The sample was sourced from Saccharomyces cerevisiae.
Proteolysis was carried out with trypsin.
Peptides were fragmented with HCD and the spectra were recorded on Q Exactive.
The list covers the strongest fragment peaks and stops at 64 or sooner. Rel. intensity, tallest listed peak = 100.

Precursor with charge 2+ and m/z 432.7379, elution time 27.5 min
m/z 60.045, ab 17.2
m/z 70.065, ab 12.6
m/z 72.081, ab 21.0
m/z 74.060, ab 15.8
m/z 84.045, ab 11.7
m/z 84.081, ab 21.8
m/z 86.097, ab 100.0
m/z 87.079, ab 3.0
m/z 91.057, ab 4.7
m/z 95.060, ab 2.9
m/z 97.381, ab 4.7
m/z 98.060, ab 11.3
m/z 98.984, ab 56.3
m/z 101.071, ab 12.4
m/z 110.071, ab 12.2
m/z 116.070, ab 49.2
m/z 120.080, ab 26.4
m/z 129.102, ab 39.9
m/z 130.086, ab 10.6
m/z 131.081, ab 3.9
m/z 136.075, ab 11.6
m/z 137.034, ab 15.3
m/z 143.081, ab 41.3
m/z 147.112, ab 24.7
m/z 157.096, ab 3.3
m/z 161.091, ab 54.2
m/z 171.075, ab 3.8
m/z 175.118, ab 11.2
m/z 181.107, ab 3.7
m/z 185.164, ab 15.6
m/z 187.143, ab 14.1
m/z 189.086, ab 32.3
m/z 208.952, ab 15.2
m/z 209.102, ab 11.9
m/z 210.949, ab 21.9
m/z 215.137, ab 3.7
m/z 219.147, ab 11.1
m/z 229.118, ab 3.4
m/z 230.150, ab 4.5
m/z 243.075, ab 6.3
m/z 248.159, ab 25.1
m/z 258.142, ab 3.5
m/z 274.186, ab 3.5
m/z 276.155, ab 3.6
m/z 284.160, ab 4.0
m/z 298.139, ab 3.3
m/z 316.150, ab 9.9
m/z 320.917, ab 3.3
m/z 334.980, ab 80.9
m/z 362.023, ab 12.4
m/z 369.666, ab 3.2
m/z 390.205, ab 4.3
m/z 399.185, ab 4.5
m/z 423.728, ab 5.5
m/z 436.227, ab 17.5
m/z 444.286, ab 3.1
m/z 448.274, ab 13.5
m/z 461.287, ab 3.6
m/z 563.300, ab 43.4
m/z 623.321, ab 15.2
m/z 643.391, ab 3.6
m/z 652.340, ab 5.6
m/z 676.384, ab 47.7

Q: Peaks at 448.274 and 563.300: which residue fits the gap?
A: The gap equals 115.026 and corresponds to aspartate (D), which has a residue mass of 115.027.

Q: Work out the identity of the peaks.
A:
mz,ion
60.045,a(1)
74.060,immonium T
84.081,immonium K-NH3
86.097,immonium L/I
129.102,y(1)-H2O
130.086,y(1)-NH3
147.112,y(1)
161.091,a(2)
171.075,b(2)-H2O
189.086,b(2)
230.150,y(2)-H2O
248.159,y(2)
284.160,b(3)-H2O
298.139,int. LDS-H2O
316.150,int. LDS
399.185,b(4)-H2O
423.728,precursor-H2O^2
448.274,y(4)
563.300,y(5)
676.384,y(6)

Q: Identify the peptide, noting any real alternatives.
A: STLDSLTK
How sure: secure, 99%

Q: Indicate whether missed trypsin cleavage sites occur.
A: No.

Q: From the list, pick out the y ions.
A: y1, y2, y4, y5 and y6.